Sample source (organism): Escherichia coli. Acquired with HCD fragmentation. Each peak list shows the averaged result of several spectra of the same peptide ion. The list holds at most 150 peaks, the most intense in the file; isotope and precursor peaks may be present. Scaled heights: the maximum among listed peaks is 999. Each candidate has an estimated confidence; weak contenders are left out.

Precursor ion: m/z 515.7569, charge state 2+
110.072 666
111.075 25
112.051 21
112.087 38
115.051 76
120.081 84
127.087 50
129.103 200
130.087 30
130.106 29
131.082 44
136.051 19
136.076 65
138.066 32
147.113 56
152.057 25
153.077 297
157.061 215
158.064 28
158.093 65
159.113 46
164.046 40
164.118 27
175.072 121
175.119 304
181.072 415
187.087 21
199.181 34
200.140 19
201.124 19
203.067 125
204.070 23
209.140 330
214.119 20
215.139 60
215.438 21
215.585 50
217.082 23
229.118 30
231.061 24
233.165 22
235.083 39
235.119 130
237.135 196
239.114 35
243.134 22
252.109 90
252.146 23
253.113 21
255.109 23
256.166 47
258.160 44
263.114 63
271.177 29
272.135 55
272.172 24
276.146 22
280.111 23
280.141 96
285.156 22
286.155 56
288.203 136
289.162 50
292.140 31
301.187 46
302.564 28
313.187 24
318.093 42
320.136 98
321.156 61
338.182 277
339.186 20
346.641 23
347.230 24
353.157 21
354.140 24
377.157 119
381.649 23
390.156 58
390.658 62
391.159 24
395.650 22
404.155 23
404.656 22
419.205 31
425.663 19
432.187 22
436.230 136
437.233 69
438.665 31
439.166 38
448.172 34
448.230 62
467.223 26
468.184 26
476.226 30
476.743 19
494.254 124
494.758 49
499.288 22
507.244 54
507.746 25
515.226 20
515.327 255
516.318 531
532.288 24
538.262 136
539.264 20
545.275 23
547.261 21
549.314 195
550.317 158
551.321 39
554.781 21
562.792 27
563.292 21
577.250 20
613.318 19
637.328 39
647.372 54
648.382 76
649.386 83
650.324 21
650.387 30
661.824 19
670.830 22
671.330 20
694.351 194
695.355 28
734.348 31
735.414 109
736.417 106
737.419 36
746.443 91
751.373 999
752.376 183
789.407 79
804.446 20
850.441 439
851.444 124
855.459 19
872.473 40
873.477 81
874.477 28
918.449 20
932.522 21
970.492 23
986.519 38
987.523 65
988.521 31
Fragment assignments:
m/z 175.119: y(1)
m/z 338.182: y(2)
m/z 467.223: y(3)
m/z 538.262: y(4)
m/z 637.328: y(5)
m/z 694.351: y(6)
m/z 751.373: y(7)
m/z 850.441: y(8)
m/z 181.072: b(1)
m/z 280.141: b(2)
m/z 158.093: y(1)-NH3
m/z 321.156: y(2)-NH3
m/z 734.348: y(7)-NH3
m/z 153.077: a(1)
m/z 252.146: a(2)
m/z 507.244: prec-NH3^2
m/z 115.051: internal GG
m/z 214.119: internal VGG
m/z 285.156: internal GGVA
m/z 313.187: internal VGGV
m/z 110.072: immonium H
m/z 112.087: immonium R-NH3
m/z 136.076: immonium Y
m/z 111.075: immonium H iso1
m/z 339.186: y(2) iso1
m/z 507.746: prec-NH3^2 iso1
m/z 539.264: y(4) iso1
m/z 695.355: y(6) iso1
m/z 752.376: y(7) iso1
m/z 851.444: y(8) iso1
Sequence: [+43.0058]-HVGGVAEYR (prob. 99%)
Modifications: carbamylation on the N-terminus
Calculated monoisotopic mass: 1029.4992 Da
Share of listed intensity explained: 41%
Residues the ladder does not order: none